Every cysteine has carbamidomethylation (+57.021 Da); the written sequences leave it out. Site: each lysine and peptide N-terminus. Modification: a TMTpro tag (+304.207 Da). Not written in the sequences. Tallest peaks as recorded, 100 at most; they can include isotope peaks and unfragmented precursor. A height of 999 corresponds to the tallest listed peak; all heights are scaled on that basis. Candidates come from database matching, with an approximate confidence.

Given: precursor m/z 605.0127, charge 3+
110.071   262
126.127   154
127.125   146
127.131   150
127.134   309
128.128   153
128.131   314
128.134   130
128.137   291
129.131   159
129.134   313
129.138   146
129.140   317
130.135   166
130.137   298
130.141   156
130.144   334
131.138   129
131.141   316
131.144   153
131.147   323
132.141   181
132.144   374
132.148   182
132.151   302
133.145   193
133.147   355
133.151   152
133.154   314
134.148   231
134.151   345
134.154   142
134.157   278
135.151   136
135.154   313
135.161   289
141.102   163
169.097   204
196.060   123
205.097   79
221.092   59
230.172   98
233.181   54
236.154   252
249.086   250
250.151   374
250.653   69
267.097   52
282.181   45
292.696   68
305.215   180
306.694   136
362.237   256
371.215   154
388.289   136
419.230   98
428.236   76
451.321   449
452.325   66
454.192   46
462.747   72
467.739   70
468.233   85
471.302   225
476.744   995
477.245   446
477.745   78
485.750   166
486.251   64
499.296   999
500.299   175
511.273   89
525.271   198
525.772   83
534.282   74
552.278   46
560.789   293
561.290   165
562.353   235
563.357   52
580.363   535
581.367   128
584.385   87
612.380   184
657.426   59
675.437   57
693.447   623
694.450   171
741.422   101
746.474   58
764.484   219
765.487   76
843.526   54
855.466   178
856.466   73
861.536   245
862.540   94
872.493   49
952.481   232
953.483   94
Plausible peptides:
1. GHLENN[-17.0265]PALEK (0.90)
Modifications: ammonia loss on N6 | Precursor error: +7.5 ppm | Bonds covered: 10 of 10 | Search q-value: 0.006 | Precursor neutral mass: 1812.016 Da | Order not shown by the fragments: none
What each peak is: immonium H 110.07, reporter ion 126.13, reporter ion 127.13, reporter ion 127.13, reporter ion 127.13, reporter ion 128.13, reporter ion 128.13, reporter ion 128.13, reporter ion 128.14, reporter ion 129.13, reporter ion 129.13, reporter ion 129.14, reporter ion 129.14, reporter ion 130.14, reporter ion 130.14, reporter ion 130.14, reporter ion 130.14, reporter ion 131.14, reporter ion 131.14, reporter ion 131.14, reporter ion 131.15, reporter ion 132.14, reporter ion 132.14, reporter ion 132.15, reporter ion 132.15, reporter ion 133.15, reporter ion 133.15, reporter ion 133.15, reporter ion 133.15, reporter ion 134.15, reporter ion 134.15, reporter ion 134.15, reporter ion 134.16, reporter ion 135.15, reporter ion 135.15, reporter ion 135.16, PA-CO internal 141.10, PA internal 169.10, b(2) 2+ 250.15, b(2) 2+ M+1 250.65, PAL internal 282.18, whole tag 305.22, b(3) 2+ 306.69, b(1) 362.24, b(4) 2+ 371.22, b(5)-H2O 2+ 419.23, b(5) 2+ 428.24, y(1) 451.32, y(1) M+1 452.33, LENN[-17.0265] internal 454.19, b(6)-H2O 2+ 467.74, b(6)-NH3 2+ 468.23, a(2) 471.30, b(6) 2+ 476.74, b(6) 2+ M+1 477.25, b(6) 2+ M+2 477.75, b(2) 499.30, b(2) M+1 500.30, b(7) 2+ 525.27, b(7) 2+ M+1 525.77, b(8)-NH3 2+ 552.28, b(8) 2+ 560.79, b(8) 2+ M+1 561.29, y(2)-H2O 562.35, y(2)-H2O M+1 563.36, y(2) 580.36, y(2) M+1 581.37, a(3) 584.39, b(3) 612.38, y(3)-H2O 675.44, y(3) 693.45, y(3) M+1 694.45, b(4) 741.42, y(4)-H2O 746.47, y(4) 764.48, y(4) M+1 765.49, y(5)-H2O 843.53, b(5) 855.47, b(5) M+1 856.47, y(5) 861.54, y(5) M+1 862.54, b(6) 952.48, b(6) M+1 953.48

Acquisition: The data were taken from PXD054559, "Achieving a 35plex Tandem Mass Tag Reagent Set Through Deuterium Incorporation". Sample from Homo sapiens. Sample conditions: material: cells. Proteins were digested with trypsin. Precursors were fragmented using HCD.